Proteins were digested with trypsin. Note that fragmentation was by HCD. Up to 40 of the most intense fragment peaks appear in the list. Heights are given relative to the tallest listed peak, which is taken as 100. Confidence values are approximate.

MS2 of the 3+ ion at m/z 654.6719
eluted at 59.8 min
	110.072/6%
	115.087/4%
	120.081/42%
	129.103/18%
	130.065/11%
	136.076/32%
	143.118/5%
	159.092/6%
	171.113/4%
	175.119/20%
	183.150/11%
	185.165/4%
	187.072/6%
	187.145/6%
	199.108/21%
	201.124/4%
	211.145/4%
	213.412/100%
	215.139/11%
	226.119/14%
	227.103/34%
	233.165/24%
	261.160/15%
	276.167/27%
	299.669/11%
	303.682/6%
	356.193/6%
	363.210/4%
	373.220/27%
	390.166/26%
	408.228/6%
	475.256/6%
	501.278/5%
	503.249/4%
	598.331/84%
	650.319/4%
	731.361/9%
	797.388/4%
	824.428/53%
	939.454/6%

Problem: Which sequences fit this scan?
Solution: FLFPEYILDPEPQPTR (almost certain, 99%)

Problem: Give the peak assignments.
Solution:
120.08	imm. F
136.08	imm. Y
171.11	internal PT-CO
175.12	y1
199.11	internal PT
226.12	internal PQ
227.10	internal PE
233.17	a2
261.16	b2
276.17	y2
299.67	y5(2+)
356.19	y3-NH3
373.22	y3
390.17	internal PEY
408.23	b3
501.28	y4
503.25	internal PEYI
598.33	y5
650.32	internal PEPQPT
731.36	internal PEYILD
797.39	b6
824.43	y7
939.45	y8

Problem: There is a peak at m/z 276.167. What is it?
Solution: The annotation at m/z 276.167 is y2, which stands for the last 2 residues (TR), charge 1+.

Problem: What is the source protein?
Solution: Nitric oxide-associated protein 1 (NOA1, Q8NC60, Homo sapiens), residues 72 to 87.

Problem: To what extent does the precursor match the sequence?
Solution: Against the calculated m/z of 654.6718, the error is +0.2 ppm.